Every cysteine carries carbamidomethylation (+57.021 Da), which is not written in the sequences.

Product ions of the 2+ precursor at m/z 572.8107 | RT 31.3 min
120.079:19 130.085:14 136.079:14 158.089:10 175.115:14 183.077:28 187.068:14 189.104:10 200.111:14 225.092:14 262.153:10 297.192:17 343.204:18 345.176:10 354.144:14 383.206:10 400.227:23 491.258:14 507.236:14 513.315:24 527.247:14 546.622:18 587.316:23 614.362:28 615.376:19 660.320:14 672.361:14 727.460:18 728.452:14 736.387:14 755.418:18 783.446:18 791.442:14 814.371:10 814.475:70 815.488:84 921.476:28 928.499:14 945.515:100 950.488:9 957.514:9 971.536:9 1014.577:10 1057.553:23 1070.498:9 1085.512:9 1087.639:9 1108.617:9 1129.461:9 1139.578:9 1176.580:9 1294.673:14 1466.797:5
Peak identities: 400.227 = y3, 513.315 = y4, 614.362 = y5, 814.475 = y7, 945.515 = y8, 383.206 = y3-NH3, 928.499 = y8-NH3, 183.077 = b2-NH3
Suggested sequence: AQMSLTIQPR, probability 99%
Modified residues: none; Chemical formula: C48H85N15O15S; Calculated mass: 1143.6070 Da; Mass error: -0.2 ppm; Explained intensity: 30%; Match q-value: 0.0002; Protein match: protein-glutamine gamma-glutamyltransferase (tgm5l, A0A9Q9WD88); Protein positions: 639-648; Protein's organism: Cyprinus carpio; Observed mass: 1143.607 Da

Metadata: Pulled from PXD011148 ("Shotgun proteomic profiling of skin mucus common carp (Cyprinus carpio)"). In terms of species, the sample is from Cyprinus carpio. Recorded for this sample: material: skin mucus; treatment: Ichthyophthirius multifiliis exposure by cohabitation; time: 1 day post-exposure; group: exposed 1 day. Cleavage enzyme: trypsin. MS instrument: TripleTOF 5600.